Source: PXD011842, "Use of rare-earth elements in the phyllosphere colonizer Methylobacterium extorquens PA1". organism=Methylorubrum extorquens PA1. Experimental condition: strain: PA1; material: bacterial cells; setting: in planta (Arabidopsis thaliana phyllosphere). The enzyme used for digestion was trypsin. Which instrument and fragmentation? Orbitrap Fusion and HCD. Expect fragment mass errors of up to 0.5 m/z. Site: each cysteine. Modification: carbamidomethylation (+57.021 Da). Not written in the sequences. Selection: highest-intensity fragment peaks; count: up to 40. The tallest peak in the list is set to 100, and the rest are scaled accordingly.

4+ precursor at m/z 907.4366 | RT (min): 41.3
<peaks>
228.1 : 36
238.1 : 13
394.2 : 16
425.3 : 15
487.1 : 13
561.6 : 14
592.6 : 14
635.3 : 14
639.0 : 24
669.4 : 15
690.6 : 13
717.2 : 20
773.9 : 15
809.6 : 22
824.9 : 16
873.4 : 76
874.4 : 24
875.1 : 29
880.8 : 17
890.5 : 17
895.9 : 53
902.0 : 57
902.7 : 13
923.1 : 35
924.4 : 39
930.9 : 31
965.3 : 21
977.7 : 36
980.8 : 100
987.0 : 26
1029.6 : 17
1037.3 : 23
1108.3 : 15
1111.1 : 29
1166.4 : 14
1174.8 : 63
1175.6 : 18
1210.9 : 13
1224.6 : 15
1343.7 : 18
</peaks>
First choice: NLAGGQQPASPGTVGAM(ox)NNVGAGQGVGNKPGSDQTSSAK selected as M+1, probability 50%; alternatively NLAGGQQPASPGTVGAM(ox)NN(deam)VGAGQGVGNKPGSDQTSSAK, probability 25%; alternatively NLAGGQQPASPGTVGAM(ox)N(deam)NVGAGQGVGNKPGSDQTSSAK, probability 15%
Protein: Exopolysaccharide production protein YjbE (BK022_15175, A0A1S1P7Y3); Protein's organism: Methylorubrum extorquens; Precursor neutral mass: 3625.717 Da (M+1 peak)
Explained peaks (first sequence): b2 (228.1); y13++ (639.0); b7 (669.4); y15++ (717.2); y17++ or a9 (809.6); y19++ (873.4); y20++ (923.1); b10 (924.4); y30+++ (930.9); y10 (977.7); y33+++ (1029.6); y22++ (1037.3); y25++ (1174.8)